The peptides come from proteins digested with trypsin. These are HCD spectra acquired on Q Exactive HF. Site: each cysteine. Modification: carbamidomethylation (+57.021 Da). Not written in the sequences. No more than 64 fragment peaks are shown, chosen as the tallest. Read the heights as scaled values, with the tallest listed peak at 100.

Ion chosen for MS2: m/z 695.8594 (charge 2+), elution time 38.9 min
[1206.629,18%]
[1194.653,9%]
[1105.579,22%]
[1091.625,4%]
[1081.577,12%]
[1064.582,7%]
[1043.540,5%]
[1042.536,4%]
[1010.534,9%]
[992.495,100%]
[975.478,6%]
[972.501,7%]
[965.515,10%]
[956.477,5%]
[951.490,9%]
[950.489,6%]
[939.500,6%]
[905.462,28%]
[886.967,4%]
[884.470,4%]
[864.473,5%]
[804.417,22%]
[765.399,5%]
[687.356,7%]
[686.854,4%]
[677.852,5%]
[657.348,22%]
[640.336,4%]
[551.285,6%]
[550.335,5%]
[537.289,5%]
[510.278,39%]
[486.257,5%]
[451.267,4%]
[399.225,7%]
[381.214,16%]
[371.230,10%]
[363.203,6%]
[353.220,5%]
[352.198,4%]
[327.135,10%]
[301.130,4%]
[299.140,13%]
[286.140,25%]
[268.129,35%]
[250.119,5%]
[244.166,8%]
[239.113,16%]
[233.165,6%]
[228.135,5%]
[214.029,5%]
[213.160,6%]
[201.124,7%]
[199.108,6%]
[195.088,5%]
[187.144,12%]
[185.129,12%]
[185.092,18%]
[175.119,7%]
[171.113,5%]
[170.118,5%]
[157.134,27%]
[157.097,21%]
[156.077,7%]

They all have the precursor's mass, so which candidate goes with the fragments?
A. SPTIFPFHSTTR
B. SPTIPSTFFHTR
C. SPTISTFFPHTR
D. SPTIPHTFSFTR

Option C, SPTISTFFPHTR.

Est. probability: 99%
Fragment assignments: 157.097 is a2, 171.113 is int(PT-CO), 175.119 is y1, 185.092 is b2, 199.108 is int(PT), 201.124 is int(IS), 239.113 is int(HT), 268.129 is b3-H2O, 286.140 is b3, 371.230 is a4, 381.214 is b4-H2O, 399.225 is b4, 486.257 is b5, 510.278 is y4, 657.348 is y5, 686.854 is precursor-H2O^2, 804.417 is y6, 905.462 is y7, 975.478 is y8-NH3, 992.495 is y8, 1105.579 is y9, 1206.629 is y10